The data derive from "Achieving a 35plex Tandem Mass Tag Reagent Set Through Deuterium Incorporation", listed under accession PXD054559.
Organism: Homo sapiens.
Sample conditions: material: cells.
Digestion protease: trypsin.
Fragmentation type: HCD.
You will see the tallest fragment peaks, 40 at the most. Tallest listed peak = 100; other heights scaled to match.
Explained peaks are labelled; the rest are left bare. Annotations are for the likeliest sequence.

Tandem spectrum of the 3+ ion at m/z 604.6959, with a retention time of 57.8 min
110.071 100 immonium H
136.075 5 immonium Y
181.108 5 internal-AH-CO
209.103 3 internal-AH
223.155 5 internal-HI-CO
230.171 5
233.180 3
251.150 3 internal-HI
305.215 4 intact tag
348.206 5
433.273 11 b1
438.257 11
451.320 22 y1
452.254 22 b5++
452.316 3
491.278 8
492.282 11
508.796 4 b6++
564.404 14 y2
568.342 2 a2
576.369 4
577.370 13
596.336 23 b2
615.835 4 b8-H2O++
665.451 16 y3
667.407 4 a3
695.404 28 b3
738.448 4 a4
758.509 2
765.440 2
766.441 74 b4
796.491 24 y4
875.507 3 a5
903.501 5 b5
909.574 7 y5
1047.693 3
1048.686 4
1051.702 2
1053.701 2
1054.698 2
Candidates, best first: {"(+304.21)-QYVAHIMTLK(+304.21)": "99%"}
Modified residues: a TMTpro tag on the N-terminus and a TMTpro tag on K10
Molecular formula: C71[13C]14H140N16[15N]4O20S
Theoretical neutral mass: 1811.0625 Da
Mass error: +1.9 ppm
Matched intensity: 83%
Backbone bonds with an ion: 9 of 9
From protein: Intermembrane lipid transfer protein VPS13C (VPS13C, Q709C8)
Protein's organism: Homo sapiens
Residues whose order the peaks leave open: none